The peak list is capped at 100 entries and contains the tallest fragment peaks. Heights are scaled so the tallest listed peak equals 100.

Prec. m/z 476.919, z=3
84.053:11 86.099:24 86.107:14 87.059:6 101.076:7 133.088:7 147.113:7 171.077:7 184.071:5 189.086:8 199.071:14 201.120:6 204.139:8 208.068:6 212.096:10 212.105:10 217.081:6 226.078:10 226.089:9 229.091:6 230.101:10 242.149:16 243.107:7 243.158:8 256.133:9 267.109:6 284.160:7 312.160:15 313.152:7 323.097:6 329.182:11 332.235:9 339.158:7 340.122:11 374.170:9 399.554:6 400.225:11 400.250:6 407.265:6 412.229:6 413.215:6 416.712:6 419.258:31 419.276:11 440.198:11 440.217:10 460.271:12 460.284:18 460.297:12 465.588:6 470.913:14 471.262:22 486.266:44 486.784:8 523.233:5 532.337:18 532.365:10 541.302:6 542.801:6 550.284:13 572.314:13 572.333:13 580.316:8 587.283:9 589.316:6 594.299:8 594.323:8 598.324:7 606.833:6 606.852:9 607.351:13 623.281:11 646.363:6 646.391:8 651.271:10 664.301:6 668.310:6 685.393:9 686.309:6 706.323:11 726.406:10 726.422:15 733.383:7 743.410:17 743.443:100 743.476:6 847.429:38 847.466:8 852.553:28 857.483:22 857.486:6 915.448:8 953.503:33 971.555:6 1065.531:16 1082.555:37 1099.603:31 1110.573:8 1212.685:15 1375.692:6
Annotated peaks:
86.099: Imm-L/I
147.113: y1
189.086: a2
199.071: b2-H2O
217.081: b2
229.091: int NN
242.149: int LQ
243.107: int QN
312.160: b3-H2O
329.182: int SLQ
332.235: y2
419.258: y3
440.217: b4-H2O
470.913: precursor-H2O^3
486.266: y8^2
532.337: y4
598.324: y10-NH3^2
606.833: y10^2
646.391: y5
668.310: b6-H2O
686.309: b6
726.422: y6-NH3
743.443: y6
857.483: y7
953.503: y8-H2O
1082.555: y9-NH3
1099.603: y9
1212.685: y10
Likeliest peptide: ESLQNNPNLSK[Carbamidomethyl]K
Estimated confidence: 60%
Alternative assignments: ESLQNNPNLSKK[Carbamidomethyl] (prob. 30%)
Same sequence; the site is what is uncertain.
Protein: Hydrogenase/urease maturation factor HypB (hypB, O25560) | Position in protein: 7-18

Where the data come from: Conditions of this sample: organism: Helicobacter pylori. Proteolytic enzyme: trypsin.